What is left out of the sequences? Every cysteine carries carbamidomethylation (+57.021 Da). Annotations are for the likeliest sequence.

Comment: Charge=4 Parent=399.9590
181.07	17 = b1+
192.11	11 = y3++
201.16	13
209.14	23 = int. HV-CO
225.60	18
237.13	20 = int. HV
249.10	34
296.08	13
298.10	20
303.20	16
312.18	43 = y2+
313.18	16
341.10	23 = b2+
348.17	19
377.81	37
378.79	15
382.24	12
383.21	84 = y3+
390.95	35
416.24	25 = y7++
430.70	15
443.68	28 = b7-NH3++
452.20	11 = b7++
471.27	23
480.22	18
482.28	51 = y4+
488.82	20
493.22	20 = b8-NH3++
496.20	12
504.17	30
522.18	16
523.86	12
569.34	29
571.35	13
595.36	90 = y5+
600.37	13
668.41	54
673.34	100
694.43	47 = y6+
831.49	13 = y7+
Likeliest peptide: (+43.01)-HCPTVQHVLVAHR
Est. probability: 99%
Alternatives: none in contention
PTMs: carbamylation on the N-terminus
Chemical formula: C68H109N25O18S
Monoisotopic mass: 1595.8103 Da
Bond coverage: 8 of 12
Species: Homo sapiens
Neutral mass: 1595.807 Da
Order taken from the database: P3-Q6, H12-R13

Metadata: Sampled organism(s): Homo sapiens. The sample: strain: BT-474; material: cultured breast cancer cells; extract: full proteome, hydrophilic strong anion exchange fractionation; fraction: 1. The peptides result from digestion with trypsin. The method of fragmentation was HCD.